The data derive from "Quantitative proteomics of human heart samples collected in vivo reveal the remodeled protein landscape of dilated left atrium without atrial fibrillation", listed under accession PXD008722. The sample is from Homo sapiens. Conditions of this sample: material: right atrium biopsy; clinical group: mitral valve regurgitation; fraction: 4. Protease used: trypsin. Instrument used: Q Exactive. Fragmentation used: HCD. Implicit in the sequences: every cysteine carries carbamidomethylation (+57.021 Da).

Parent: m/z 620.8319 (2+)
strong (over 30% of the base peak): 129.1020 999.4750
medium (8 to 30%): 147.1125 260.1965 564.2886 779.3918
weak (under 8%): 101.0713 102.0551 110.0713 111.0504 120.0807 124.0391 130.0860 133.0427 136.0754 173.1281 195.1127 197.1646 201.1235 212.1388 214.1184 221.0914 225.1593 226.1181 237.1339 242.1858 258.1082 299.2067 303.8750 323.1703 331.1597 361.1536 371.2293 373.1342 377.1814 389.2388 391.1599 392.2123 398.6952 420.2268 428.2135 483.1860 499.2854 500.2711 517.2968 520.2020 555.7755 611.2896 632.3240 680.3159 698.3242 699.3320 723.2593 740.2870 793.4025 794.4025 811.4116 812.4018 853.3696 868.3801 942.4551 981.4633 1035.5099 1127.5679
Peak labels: {"147.1125": "y1", "260.1965": "y2", "389.2388": "y3", "517.2968": "y4", "632.3240": "y5", "779.3918": "y6", "942.4551": "y7", "999.4750": "y8", "1127.5679": "y9", "564.2886": "y9^2", "242.1858": "b2", "299.2067": "b3", "981.4633": "b8", "129.1020": "y1-H2O", "130.0860": "y1-NH3", "371.2293": "y3-H2O", "499.2854": "y4-H2O", "500.2711": "y4-NH3", "555.7755": "y9-NH3^2", "225.1593": "b2-NH3", "221.0914": "internal GY", "258.1082": "internal QE", "373.1342": "internal DQE", "391.1599": "internal FDQ", "483.1860": "internal GYFD", "520.2020": "internal FDQE", "101.0713": "immonium Q", "102.0551": "immonium E", "120.0807": "immonium F", "136.0754": "immonium Y"}
Candidate: IKGYFDQELK 0.99
PTMs: none; Theoretical neutral mass: 1239.6499 Da; Precursor mass error: -0.6 ppm; Taxon: Homo sapiens; Measured neutral mass: 1239.649 Da; Residues whose order the peaks leave open: none